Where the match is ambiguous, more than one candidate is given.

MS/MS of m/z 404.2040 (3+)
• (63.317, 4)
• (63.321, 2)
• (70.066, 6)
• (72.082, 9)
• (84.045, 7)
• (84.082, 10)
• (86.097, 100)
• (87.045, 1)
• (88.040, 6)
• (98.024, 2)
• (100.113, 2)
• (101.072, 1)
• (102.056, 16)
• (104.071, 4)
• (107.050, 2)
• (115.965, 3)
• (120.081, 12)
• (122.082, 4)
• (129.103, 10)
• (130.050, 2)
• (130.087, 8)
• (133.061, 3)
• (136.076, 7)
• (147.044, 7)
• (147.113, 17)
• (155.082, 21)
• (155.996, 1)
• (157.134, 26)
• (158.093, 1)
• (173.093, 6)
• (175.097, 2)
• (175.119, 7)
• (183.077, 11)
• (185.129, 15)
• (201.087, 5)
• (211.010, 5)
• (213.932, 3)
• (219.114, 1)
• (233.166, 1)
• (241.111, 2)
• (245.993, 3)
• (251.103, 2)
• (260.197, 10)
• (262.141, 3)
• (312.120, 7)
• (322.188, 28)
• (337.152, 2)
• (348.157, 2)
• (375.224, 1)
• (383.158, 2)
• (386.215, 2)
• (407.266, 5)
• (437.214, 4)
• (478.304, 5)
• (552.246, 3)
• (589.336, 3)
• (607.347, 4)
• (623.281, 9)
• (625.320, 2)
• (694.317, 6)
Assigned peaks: none made
Sequence: none found
Precursor neutral mass: 1209.590 Da

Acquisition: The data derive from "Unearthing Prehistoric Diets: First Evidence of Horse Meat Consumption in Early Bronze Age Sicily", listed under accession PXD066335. The sample is from Homo sapiens. Sample conditions: material: pottery residue (ceramic sherd powder); setting: archaeological site, Early Bronze Age ritual enclosure; time: Early Bronze Age (third millennium BCE); extract: sequential acidic and alkaline SDS extraction, pooled. Proteins were cut into peptides with trypsin. Acquisition instrument: Q Exactive Plus. These are deconvoluted peaks, so an ion of higher charge, the precursor included, can appear at its 1+ m/z.